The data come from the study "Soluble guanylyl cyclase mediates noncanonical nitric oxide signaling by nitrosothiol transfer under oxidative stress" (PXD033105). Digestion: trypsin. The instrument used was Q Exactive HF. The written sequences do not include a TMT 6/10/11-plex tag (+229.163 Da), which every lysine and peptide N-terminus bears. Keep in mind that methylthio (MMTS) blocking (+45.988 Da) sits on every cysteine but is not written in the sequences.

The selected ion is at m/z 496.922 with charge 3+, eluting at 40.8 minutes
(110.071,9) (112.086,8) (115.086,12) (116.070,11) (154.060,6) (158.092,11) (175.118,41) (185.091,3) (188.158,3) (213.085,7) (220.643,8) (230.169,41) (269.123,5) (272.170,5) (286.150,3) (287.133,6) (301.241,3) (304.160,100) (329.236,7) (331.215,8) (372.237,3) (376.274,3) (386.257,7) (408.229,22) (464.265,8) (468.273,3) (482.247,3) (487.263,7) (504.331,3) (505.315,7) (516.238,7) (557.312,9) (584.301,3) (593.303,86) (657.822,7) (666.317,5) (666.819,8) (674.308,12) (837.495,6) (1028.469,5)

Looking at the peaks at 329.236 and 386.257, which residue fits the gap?
Between the peaks lies a gap of 57.021, matching glycine (G), for which the residue mass is 57.021.

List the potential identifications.
VGTRGDGTPDER (high)

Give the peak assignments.
mz,ion
112.086,immonium R-NH3
158.092,y1-NH3+
175.118,y1+
185.091,int(PD-CO)
213.085,int(PD)
230.169,cleaved tag
286.150,y2-H2O+
287.133,y2-NH3+
301.241,a1+
304.160,y2+
329.236,b1+
386.257,b2+
408.229,b6++
487.263,b8++
516.238,y4+
584.301,b10-H2O++
593.303,b10++
657.822,b11++
674.308,y6+

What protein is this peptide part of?
Transient receptor potential cation channel subfamily V member 2 (Trpv2, Q9WUD2, Rattus norvegicus), residues 691 to 702.